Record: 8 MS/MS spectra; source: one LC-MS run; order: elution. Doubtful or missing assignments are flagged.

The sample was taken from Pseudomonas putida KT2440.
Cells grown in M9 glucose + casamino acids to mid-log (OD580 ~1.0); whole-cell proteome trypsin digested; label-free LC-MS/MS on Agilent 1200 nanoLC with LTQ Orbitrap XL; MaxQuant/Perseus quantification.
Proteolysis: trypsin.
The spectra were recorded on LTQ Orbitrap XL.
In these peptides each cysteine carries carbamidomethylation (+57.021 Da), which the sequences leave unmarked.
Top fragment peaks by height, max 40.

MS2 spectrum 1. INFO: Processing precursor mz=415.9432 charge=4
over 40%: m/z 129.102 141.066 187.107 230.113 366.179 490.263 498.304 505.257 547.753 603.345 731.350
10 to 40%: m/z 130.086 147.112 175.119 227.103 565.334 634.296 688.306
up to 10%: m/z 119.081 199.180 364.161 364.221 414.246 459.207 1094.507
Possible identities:
1. ADVGSHPEHPEICGR (confidence 90%)
Labelled peaks:
175.119	y1
364.161	int(HPE)
366.179	y6^2
459.207	y12^3
505.257	y4
547.753	y9^2
634.296	y5
688.306	y12^2
731.350	y6
1094.507	y9

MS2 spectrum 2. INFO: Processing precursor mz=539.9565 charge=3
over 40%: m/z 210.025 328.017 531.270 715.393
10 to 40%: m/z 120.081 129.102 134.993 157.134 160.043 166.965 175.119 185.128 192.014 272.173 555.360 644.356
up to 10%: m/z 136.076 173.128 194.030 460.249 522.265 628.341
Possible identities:
1. LASKGGNFQAICVPR (confidence 99%)
Labelled peaks:
120.081	imm F
157.134	a2
175.119	y1
185.128	b2
272.173	y2
531.270	y4
628.341	b7
644.356	y5
715.393	y6

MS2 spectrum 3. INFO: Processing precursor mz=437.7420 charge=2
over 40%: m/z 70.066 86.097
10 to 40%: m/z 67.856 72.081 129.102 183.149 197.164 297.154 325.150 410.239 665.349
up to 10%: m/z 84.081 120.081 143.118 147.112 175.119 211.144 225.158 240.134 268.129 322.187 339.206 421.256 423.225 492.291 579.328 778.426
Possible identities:
1. [-17.0265]-QALSAVFR (confidence 99%)
Labelled peaks:
72.081	imm V
86.097	imm L/I
120.081	imm F
175.119	y1
322.187	y2
421.256	y3
492.291	y4
579.328	y5

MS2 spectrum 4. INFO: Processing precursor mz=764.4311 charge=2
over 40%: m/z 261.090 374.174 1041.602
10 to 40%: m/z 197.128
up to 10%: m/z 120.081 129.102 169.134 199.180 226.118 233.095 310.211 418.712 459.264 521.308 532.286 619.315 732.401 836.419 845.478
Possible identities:
1. MELIPVILSGGVGSR (confidence 99%)
Labelled peaks:
169.134	int(PV-CO)
197.128	int(PV)
233.095	a2
261.090	b2
310.211	int(IPV)
374.174	b3
521.308	y11^2
532.286	y6
619.315	y7
732.401	y8
845.478	y9
1041.602	y11

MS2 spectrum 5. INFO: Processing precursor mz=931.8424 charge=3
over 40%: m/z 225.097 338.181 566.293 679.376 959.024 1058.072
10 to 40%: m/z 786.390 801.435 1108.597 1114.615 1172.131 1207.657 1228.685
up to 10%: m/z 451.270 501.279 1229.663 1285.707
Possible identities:
1. SHIIDLPTPGSAVAQVVGHISPEDLLK (confidence 90%)
Labelled peaks:
225.097	b2
338.181	b3
451.270	b4
566.293	b5
679.376	b6
801.435	y7
959.024	y19^2
1058.072	y21^2
1108.597	y10
1114.615	y22^2
1172.131	y23^2
1207.657	y11

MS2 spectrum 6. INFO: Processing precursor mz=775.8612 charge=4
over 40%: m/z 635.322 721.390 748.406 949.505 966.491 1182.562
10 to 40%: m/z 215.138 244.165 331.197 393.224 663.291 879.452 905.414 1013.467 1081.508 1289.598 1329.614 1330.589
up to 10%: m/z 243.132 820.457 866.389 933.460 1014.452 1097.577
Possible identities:
1. KDGSTSSLEGNGGASFYLFTDSMINQFAR (confidence 90%)
Labelled peaks:
215.138	int(LE-CO)
243.132	int(LE)
393.224	y3
635.322	y5
663.291	b7
748.406	y6
879.452	y7
905.414	b9
966.491	y8
1081.508	y9
1182.562	y10
1329.614	y11
1330.589	b15-H2O

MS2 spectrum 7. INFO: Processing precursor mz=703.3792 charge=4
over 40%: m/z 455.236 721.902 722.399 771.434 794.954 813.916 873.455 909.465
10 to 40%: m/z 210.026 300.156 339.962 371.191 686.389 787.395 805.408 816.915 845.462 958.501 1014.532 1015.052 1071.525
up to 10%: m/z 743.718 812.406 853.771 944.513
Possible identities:
1. AVEAADLIINIGHDVIEKPPFFM[+15.9949]VR (confidence 60%)
2. something else (confidence 40%)
Labelled peaks:
300.156	b3
371.191	b4
455.236	y7^2
812.406	y6
845.462	y7-CH4SO
909.465	y7
1014.532	y17^2

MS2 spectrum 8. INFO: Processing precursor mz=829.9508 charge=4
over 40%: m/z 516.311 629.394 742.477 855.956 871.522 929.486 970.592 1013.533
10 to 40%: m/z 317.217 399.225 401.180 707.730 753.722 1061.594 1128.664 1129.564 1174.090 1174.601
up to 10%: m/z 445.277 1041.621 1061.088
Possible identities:
1. IVDAIKADGKDPSGPFVFPAYSAVELIAQGIK (confidence 90%)
Labelled peaks:
317.217	y3
399.225	b4
445.277	y4
516.311	y5
629.394	y6
742.477	y7
855.956	b17^2
871.522	y8
929.486	b18^2
970.592	y9
1013.533	b20^2
1041.621	y10
1128.664	y11
1129.564	b22-H2O^2
1174.090	b23^2
1174.601	b23^2 M+1